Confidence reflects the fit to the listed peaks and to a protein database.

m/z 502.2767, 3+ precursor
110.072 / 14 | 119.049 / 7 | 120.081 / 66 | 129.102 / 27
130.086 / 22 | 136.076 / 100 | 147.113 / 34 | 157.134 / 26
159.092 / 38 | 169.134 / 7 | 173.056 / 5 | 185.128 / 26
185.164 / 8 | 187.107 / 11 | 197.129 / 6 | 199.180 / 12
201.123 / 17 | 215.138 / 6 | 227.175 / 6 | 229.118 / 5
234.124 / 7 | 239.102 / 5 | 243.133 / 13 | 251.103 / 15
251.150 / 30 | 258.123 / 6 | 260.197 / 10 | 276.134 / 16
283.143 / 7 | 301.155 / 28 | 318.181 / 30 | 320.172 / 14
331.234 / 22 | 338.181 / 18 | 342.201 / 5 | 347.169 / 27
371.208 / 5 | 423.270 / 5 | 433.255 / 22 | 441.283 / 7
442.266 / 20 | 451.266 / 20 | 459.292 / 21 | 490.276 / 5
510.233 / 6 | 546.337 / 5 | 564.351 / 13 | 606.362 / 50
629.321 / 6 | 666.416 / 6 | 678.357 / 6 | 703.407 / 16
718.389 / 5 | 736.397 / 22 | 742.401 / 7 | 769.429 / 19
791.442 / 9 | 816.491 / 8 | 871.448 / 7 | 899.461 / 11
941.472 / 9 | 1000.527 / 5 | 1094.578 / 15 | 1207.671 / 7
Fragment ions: y1 +K at 147.113, y2 +I at 260.197, y3 +A at 331.234, y4 +Q at 459.292, y5 +F at 606.362, y6 +Y at 769.429, y8 +GD at 941.472, b2 +LH at 251.150, b3 +S at 338.181, b4 +L at 451.266, b5 +L at 564.351, b7 +GD at 736.397, b8 +Y at 899.461, y1-H2O at 129.102, y1-NH3 at 130.086, y4-H2O at 441.283, y4-NH3 at 442.266, b3-H2O at 320.172, b4-H2O at 433.255, b5-H2O at 546.337, b7-H2O at 718.389, a4 at 423.270, int(AI-CO) at 157.134, int(GD) at 173.056, int(AI) at 185.128, int(LL-CO) at 199.180, int(SL) at 201.123, int(LL) at 227.175, int(FQ) at 276.134, int(FQA) at 347.169, int(YFQA) at 510.233, H immonium at 110.072, F immonium at 120.081, Y immonium at 136.076
Suggested sequence: LHSLLGDYFQAIK
Conf.: very high
Formula: C71H109N17O19
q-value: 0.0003
Observed mass: 1503.808 Da

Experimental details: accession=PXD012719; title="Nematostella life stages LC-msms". Taxonomy: Nematostella vectensis. The protease used was trypsin. Mass spectrometer: Q Exactive. Charge deconvolution was applied to those fragments whose charge was readable.